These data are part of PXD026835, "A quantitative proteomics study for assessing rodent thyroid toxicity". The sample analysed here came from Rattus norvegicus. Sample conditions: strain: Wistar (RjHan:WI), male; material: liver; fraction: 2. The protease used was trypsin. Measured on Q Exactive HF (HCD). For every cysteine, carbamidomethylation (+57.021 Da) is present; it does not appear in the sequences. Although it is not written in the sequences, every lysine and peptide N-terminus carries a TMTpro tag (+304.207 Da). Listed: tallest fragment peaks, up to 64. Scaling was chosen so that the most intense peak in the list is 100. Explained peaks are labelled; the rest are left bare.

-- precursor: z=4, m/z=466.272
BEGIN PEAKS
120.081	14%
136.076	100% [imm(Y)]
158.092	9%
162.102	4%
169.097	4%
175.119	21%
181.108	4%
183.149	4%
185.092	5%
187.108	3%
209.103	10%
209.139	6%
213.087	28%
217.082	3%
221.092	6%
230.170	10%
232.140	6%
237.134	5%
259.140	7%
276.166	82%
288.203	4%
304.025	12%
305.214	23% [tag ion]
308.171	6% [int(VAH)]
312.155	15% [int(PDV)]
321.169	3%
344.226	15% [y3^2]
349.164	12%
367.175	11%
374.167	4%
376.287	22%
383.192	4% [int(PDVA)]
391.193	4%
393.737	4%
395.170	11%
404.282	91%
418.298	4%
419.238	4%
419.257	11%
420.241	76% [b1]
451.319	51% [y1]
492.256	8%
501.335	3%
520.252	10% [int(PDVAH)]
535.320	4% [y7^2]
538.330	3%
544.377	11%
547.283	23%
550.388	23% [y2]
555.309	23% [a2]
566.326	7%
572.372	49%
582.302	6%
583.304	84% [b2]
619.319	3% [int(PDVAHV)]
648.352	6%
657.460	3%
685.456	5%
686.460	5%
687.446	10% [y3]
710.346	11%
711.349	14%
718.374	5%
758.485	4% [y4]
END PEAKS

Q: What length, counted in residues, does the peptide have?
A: Peptide length = 11 residues.

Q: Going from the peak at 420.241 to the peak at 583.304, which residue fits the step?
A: They sit 163.063 apart, and that matches tyrosine (Y) (residue mass 163.063).

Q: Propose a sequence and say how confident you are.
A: DYPLPDVAHVK [confident]
Likely also present: VPAIYGVDTR (3+), giving 175.12 is y1, 276.17 is y2, 391.19 is y3, 501.34 is b2, 547.28 is y5, 572.37 is b3, 685.46 is b4, 710.35 is y6